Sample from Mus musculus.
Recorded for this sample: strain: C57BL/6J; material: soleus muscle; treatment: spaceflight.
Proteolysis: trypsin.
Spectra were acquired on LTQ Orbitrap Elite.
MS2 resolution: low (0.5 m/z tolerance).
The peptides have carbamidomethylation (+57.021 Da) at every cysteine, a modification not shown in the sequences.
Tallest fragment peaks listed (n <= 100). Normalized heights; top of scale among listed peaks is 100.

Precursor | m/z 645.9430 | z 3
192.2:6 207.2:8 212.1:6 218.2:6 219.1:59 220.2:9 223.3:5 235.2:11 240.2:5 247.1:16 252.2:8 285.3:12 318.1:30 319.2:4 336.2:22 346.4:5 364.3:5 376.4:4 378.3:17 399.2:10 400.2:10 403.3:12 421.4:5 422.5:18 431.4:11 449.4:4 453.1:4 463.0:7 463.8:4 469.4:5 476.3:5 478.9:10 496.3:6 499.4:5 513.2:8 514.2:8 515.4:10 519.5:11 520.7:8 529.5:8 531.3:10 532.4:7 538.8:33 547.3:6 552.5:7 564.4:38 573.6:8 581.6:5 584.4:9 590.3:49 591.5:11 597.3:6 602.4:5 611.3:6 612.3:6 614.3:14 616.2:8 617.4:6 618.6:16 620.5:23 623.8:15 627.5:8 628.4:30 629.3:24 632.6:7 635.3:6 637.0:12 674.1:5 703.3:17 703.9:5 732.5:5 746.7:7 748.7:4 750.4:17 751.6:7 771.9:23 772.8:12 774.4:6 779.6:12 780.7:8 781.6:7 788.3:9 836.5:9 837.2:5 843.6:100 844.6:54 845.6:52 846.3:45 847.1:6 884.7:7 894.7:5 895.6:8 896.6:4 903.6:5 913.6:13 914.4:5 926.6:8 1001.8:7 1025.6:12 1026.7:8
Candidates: unidentified
Neutral mass: 1934.807 Da